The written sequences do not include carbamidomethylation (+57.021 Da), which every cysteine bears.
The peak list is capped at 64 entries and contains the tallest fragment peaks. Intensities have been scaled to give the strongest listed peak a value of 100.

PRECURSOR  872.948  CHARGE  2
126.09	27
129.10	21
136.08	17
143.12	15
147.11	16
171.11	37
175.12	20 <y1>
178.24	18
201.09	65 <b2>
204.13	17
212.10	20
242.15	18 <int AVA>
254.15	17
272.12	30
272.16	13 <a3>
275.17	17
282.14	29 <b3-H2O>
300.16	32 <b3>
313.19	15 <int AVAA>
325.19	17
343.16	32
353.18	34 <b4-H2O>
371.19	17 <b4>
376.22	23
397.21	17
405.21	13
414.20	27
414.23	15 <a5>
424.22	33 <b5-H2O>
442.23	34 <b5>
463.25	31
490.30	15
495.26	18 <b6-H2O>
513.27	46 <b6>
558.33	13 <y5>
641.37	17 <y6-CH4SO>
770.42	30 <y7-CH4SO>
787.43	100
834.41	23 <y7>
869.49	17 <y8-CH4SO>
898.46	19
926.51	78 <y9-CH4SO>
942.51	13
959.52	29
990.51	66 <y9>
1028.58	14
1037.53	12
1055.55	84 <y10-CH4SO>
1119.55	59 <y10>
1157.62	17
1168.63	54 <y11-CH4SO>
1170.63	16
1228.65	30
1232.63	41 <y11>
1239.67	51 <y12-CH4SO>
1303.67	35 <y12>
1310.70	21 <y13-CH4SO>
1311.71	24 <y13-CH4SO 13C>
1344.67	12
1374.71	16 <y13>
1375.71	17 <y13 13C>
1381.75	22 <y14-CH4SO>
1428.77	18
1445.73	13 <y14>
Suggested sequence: EAVAAAIEGVEM(ox)GNVIR [very strong, 98%]
Chemical formula: C73H125N21O26S | Monoisotopic mass: 1743.8825 Da | Organism: Prevotella intermedia | Measured neutral mass: 1743.881 Da | Stretches of unproven order: E1-A2, G9-V10, E11-M12, G13-I16

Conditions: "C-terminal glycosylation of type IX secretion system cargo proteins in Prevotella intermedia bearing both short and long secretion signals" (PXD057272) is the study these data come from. The specimen is from Prevotella intermedia ATCC 25611 = DSM 20706. The sample: strain: ATCC 25611; medium: brain-heart infusion and tryptic soy broth with hemin, vitamin K and cysteine; time: 24 h growth. The proteins underwent trypsin digestion. Instrument used: Orbitrap Fusion Lumos.